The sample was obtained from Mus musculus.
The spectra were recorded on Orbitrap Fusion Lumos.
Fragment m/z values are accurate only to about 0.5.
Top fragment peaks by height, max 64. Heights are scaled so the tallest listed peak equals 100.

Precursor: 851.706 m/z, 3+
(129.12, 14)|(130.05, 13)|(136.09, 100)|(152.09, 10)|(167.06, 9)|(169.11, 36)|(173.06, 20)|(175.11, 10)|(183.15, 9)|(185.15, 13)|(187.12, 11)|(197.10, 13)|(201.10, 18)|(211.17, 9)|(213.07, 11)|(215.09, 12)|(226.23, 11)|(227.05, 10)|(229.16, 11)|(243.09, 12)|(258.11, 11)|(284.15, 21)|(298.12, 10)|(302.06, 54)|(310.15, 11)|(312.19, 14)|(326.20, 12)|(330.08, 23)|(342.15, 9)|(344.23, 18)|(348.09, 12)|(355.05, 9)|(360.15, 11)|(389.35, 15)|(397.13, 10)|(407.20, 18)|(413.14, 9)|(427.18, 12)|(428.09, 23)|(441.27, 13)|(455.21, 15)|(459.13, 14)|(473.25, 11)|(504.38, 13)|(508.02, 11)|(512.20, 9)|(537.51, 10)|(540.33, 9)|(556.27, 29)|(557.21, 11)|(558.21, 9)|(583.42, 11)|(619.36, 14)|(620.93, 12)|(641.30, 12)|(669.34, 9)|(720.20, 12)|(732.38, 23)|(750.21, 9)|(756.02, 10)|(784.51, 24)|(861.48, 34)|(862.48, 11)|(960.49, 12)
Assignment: none found